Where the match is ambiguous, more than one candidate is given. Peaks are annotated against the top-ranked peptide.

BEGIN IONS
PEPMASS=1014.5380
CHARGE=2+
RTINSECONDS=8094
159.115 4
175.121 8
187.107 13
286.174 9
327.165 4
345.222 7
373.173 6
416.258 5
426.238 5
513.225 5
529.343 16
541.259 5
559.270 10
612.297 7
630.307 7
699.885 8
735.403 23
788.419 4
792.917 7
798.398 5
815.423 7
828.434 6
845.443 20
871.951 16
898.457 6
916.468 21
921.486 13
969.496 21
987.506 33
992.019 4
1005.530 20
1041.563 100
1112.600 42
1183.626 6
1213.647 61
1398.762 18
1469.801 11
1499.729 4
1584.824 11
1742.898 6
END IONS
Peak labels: 345.222 (y3), 416.258 (y4), 529.343 (y5), 788.419 (y8), 845.443 (y9), 1041.563 (y11), 1112.600 (y12), 1213.647 (y13), 1398.762 (y14), 699.885 (y14^2+), 1469.801 (y15), 735.403 (y15^2+), 1584.824 (y16), 792.917 (y16^2+), 828.434 (y17^2+), 1742.898 (y18), 871.951 (y18^2+), 921.486 (y19^2+), 187.107 (b2), 286.174 (b3), 559.270 (b6), 630.307 (b7), 815.423 (b8), 916.468 (b9), 987.506 (b10), 1183.626 (b12), 1499.729 (b16), 541.259 (b6-18), 612.297 (b7-18), 798.398 (b8-17), 898.457 (b9-18), 969.496 (b10-18), 159.115 (a2), 1005.530 (parent-18^2+), 373.173 (int VSAD), 513.225 (int PVGGSD)
Peptide candidates:
#1 SVVSADAK[+57.0215]TAPVGGSDLAGLR, probability 90%
PTMs: carbamidomethylation on K8
Calculated monoisotopic mass: 2027.0647 Da
Share of listed intensity explained: 96%
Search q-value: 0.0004
Residues whose order the peaks leave open: S1-V2, P11-V12, G14-D16, G19-R21

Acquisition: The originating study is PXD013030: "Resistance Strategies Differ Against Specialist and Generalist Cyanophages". Recorded for this sample: organism: Synechococcus; treatment: cyanophage infection. The peptides result from digestion with trypsin. Instrument used: Q Exactive. Fragmentation used: HCD.